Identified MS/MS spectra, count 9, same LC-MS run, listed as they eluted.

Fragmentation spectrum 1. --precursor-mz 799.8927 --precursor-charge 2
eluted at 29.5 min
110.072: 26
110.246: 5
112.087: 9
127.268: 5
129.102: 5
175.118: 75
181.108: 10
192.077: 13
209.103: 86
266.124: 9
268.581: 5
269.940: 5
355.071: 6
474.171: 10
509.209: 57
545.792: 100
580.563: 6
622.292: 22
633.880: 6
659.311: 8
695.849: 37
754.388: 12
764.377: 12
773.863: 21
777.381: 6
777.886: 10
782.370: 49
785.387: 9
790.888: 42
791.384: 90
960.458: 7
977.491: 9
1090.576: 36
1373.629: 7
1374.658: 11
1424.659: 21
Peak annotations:
175.118  y1
977.491  y9
1090.576  y10
545.792  y10 2+
695.849  y13 2+
764.377  y14 2+
209.103  b2
266.124  b3
509.209  b5
622.292  b6
1424.659  b14
960.458  y9-NH3
181.108  a2
790.888  p-H2O 2+
791.384  p-NH3 2+
110.072  H immonium
112.087  R-NH3 immonium
Sequence: AHGQDLGTAGSC[+57.0215]LRR, 0.90
PTMs: carbamidomethylation on C12
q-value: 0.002

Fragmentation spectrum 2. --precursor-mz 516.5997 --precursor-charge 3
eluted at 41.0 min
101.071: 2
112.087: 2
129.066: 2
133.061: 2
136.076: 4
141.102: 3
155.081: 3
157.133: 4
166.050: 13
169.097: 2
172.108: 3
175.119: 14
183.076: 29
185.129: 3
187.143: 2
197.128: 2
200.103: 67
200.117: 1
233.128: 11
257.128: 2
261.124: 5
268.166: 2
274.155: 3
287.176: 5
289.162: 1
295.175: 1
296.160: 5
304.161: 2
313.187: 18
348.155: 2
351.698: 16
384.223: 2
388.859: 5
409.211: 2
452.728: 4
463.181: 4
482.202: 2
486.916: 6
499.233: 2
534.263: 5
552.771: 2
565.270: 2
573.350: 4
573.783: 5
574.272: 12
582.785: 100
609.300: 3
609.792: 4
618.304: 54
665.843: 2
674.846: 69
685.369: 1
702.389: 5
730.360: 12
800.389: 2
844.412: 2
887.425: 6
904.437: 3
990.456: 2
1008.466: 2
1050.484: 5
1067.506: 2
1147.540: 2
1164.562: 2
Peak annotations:
175.119  y1
304.161  y2
573.350  y4
287.176  y4 2+
702.389  y5
351.698  y5 2+
409.211  y6 2+
452.728  y7 2+
1067.506  y8
534.263  y8 2+
1164.562  y9
582.785  y9 2+
618.304  y10 2+
674.846  y11 2+
200.103  b2
313.187  b3
384.223  b4
685.369  y5-NH3
800.389  y6-NH3
887.425  y7-NH3
1050.484  y8-NH3
1147.540  y9-NH3
573.783  y9-H2O 2+
574.272  y9-NH3 2+
609.300  y10-H2O 2+
609.792  y10-NH3 2+
665.843  y11-H2O 2+
730.360  y12-NH3 2+
183.076  b2-NH3
295.175  b3-H2O
296.160  b3-NH3
172.108  a2
141.102  int AP-CO
157.133  int LA-CO
169.097  int AP
185.129  int LA
233.128  int PY-CO
261.124  int PY
348.155  int PYS
463.181  int PYSD
101.071  Q immonium
112.087  R-NH3 immonium
136.076  Y immonium
Sequence: AQLAPYSDELRER, 0.99
PTMs: none
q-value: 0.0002

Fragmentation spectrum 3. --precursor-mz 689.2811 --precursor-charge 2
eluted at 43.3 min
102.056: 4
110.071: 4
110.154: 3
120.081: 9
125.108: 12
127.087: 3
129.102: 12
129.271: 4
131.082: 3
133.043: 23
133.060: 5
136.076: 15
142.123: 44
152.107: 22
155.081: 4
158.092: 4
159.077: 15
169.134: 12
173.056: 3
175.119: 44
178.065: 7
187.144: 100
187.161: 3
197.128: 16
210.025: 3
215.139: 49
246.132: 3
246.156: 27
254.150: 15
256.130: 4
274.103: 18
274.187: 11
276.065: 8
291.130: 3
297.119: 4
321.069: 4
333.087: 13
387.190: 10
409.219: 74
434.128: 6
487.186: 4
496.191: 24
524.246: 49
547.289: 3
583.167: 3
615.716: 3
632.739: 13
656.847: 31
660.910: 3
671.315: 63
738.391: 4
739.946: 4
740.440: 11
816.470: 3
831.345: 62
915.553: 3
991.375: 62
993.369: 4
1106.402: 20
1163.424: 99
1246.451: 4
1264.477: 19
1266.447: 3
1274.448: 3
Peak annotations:
175.119  y1
246.156  y2
409.219  y3
524.246  y4
671.315  y5
831.345  y6
991.375  y7
496.191  y7 2+
1106.402  y8
1163.424  y9
1264.477  y10
632.739  y10 2+
215.139  b2
387.190  b4
158.092  y1-NH3
487.186  y7-H2O 2+
1246.451  y10-H2O
197.128  b2-H2O
254.150  b3-H2O
187.144  a2
131.082  int TG-CO
159.077  int TG
173.056  int GD
274.103  int TGD
276.065  int DC[+57.0215]
321.069  int C[+57.0215]C[+57.0215]
333.087  int GDC[+57.0215]
583.167  int DC[+57.0215]C[+57.0215]F
120.081  F immonium
133.043  C(cam) immonium
136.076  Y immonium
Sequence: LTGDC[+57.0215]C[+57.0215]FDYAR, 0.99
PTMs: carbamidomethylation on C5 and carbamidomethylation on C6
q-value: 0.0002

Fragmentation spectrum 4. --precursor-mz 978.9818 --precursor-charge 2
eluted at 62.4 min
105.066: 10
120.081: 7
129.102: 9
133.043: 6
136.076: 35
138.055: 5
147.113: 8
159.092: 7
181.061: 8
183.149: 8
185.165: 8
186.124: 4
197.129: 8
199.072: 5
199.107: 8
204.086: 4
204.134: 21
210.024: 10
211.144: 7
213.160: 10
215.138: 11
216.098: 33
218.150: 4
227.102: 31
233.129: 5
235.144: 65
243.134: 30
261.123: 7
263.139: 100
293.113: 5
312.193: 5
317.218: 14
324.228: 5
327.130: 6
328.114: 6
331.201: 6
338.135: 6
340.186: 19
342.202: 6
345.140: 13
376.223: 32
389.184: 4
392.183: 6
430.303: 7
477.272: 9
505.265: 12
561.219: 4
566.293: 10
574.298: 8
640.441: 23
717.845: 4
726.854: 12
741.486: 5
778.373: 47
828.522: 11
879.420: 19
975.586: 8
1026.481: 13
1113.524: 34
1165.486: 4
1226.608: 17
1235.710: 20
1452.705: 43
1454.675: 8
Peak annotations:
147.113  y1
218.150  y2
566.293  y5
778.373  y7
879.420  y8
1026.481  y9
1113.524  y10
1226.608  y11
1452.705  y13
726.854  y13 2+
263.139  b2
376.223  b3
505.265  b4
129.102  y1-H2O
717.845  y13-H2O 2+
235.144  a2
477.272  a4
185.165  int VL-CO
199.107  int TP
213.160  int VL
215.138  int LE-CO
227.102  int EP
243.134  int LE
327.130  int PDN
340.186  int LEP
342.202  int VLE
120.081  F immonium
136.076  Y immonium
Sequence: YVLEPEISFTPDNSFAK, 0.99
PTMs: none
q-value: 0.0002

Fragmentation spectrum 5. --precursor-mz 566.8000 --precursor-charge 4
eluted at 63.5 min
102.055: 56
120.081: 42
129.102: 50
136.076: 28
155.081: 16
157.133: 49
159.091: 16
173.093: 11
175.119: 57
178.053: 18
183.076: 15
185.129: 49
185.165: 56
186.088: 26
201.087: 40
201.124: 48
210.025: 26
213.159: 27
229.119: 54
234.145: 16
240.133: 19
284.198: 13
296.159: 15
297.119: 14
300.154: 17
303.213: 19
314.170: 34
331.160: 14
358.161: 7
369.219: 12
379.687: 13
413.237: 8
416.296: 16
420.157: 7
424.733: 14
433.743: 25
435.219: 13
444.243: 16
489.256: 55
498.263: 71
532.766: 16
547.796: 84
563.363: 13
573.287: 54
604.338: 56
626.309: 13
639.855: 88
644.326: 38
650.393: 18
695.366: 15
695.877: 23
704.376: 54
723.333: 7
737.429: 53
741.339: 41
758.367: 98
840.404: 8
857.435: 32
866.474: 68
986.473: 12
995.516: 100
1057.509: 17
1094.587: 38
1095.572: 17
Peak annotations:
175.119  y1
303.213  y2
416.296  y3
563.363  y4
650.393  y5
737.429  y6
369.219  y6 2+
866.474  y7
433.743  y7 2+
995.516  y8
498.263  y8 2+
1094.587  y9
547.796  y9 2+
604.338  y10 2+
639.855  y11 2+
704.376  y12 2+
331.160  b3
444.243  b4
573.287  b5
644.326  b6
758.367  b7
379.687  b7 2+
857.435  b8
986.473  b9
1057.509  b10
424.733  y7-H2O 2+
489.256  y8-H2O 2+
695.366  y12-H2O 2+
626.309  b6-H2O
741.339  b7-NH3
840.404  b8-NH3
157.133  int AL-CO
173.093  int EA-CO
183.076  int EA-H2O
185.129  int AL
185.165  int LV-CO
186.088  int AN
201.087  int EA
201.124  int DL-CO
213.159  int LV
229.119  int DL
284.198  int ALV
296.159  int LEA-H2O
300.154  int VEA
314.170  int LEA
358.161  int DLE
413.237  int VEAL
102.055  E immonium
120.081  F immonium
Sequence: KSDLEANVEALVEESSFLKR, 0.99
PTMs: none
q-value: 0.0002

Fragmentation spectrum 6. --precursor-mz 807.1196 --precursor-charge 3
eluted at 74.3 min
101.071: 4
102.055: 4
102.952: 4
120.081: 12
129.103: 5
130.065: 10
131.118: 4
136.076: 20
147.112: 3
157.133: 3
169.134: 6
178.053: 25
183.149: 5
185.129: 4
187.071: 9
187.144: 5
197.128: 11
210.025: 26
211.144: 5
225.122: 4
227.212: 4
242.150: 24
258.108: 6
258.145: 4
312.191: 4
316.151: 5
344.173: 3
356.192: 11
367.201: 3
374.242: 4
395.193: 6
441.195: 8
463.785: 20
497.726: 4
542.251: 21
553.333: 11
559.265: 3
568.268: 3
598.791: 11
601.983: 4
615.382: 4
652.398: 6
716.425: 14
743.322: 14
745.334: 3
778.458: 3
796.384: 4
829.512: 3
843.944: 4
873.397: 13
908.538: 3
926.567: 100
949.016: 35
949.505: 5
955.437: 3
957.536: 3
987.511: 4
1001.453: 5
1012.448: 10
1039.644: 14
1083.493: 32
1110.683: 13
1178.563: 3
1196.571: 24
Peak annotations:
147.112  y1
374.242  y3
615.382  y5
716.425  y6
829.512  y7
926.567  y8
463.785  y8 2+
1039.644  y9
1110.683  y10
242.150  b2
356.192  b3
568.268  b5
796.384  b7
1012.448  b9
1083.493  b10
1196.571  b11
129.103  y1-H2O
258.145  y2-NH3
225.122  b2-NH3
1178.563  b11-H2O
157.133  int AL-CO
183.149  int LP-CO
185.129  int AL
211.144  int LP
312.191  int PLT
316.151  int LDS
441.195  int PDLD
553.333  int PLTQL
652.398  int PLTQLV
101.071  Q immonium
102.055  E immonium
Sequence: LQNPDLDSEALLALPLTQLVQK, 0.99
PTMs: none
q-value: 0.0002

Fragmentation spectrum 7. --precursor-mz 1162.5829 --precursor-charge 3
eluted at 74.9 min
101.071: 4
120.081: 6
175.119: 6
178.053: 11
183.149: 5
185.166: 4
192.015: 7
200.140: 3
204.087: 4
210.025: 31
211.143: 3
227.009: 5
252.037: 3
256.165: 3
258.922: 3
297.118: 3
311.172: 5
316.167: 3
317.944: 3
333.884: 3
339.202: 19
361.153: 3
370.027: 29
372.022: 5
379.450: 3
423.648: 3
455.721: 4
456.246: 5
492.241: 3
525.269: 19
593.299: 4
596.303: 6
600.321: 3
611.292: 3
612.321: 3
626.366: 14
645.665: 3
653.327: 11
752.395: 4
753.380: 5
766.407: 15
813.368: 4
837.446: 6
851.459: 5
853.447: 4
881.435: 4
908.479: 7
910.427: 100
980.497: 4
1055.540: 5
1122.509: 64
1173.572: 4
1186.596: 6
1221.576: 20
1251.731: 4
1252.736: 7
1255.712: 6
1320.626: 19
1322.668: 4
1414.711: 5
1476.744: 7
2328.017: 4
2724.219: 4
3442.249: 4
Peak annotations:
175.119  y1
593.299  y5
813.368  y7
910.427  y8
455.721  y8 2+
1122.509  y10
1221.576  y11
611.292  y11 2+
1320.626  y12
1476.744  y14
456.246  b4
766.407  b7
837.446  b8
908.479  b9
1055.540  b10
1186.596  b11
1414.711  b13
185.166  a2
183.149  int PI-CO
211.143  int PI
256.165  int GVV
311.172  int PNV
339.202  int PIQ
525.269  int PIQGE
596.303  int PIQGEA
101.071  Q immonium
120.081  F immonium
Sequence: VLQDPNVAAFMVEPIQGEAGVVVPDPGYMMGVR, 0.90
PTMs: none
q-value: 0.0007

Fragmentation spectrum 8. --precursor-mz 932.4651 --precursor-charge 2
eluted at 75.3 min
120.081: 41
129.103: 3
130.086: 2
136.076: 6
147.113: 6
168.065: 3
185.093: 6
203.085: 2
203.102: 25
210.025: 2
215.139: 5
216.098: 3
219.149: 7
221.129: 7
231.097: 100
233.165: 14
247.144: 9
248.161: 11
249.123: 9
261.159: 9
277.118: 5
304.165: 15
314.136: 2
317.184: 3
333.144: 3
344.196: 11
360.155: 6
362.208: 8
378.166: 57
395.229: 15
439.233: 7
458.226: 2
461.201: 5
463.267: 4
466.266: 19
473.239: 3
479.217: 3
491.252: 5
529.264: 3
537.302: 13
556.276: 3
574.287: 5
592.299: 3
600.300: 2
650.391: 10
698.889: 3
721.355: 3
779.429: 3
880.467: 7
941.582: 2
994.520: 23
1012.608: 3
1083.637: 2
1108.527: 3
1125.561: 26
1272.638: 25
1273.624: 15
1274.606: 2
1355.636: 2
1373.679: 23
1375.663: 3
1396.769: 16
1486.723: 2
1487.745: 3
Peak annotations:
147.113  y1
248.161  y2
395.229  y3
466.266  y4
537.302  y5
650.391  y6
779.429  y7
994.520  y9
1125.561  y10
1272.638  y11
1373.679  y12
231.097  b2
378.166  b3
491.252  b4
592.299  b5
129.103  y1-H2O
130.086  y1-NH3
1108.527  y10-NH3
360.155  b3-H2O
473.239  b4-H2O
574.287  b5-H2O
721.355  b6-H2O
203.102  a2
215.139  int LT
216.098  int NT
221.129  int TF-CO
233.165  int FL-CO
249.123  int TF
261.159  int FL
277.118  int EF
344.196  int FLT-H2O
362.208  int FLT
458.226  int NTEL
120.081  F immonium
Sequence: TEFLTFMNTELAAFTK, 0.99
PTMs: none
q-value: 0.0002

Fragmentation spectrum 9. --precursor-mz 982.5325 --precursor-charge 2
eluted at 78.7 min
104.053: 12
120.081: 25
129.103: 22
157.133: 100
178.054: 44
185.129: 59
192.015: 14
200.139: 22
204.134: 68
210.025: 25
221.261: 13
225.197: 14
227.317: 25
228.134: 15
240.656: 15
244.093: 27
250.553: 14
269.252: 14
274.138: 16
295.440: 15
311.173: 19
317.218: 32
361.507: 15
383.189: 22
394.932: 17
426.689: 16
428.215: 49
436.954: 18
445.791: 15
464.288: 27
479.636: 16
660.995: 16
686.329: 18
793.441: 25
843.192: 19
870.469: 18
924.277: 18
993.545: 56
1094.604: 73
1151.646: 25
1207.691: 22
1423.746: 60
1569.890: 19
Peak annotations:
204.134  y2
317.218  y3
464.288  y4
793.441  y7
993.545  y9
1094.604  y10
1207.691  y11
1423.746  y13
185.129  b2
428.215  b4
870.469  b8
129.103  y1-H2O
157.133  a2
200.139  int NI-CO
228.134  int NI
244.093  int EN
120.081  F immonium
Sequence: AIENIDTLTSLESLFLGK, 0.99
PTMs: none
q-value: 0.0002

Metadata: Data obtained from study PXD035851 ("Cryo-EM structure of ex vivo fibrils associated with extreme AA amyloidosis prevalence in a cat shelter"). The sample was sourced from Felis catus. AA amyloid fibrils were extracted post-mortem from the kidney of a domestic short hair cat that died of renal failure in a shelter with high AA amyloidosis prevalence. The fibril extract was analysed by cryo-EM for structure and by LC-MS/MS to identify the fibril protein (serum amyloid A). There is a single proteomics run and no comparison groups. Recorded for this sample: strain: domestic short hair; material: kidney; health: AA amyloidosis with renal failure; setting: animal shelter. Digestion protease: trypsin. Fragmentation was carried out by HCD, with Q Exactive as the instrument.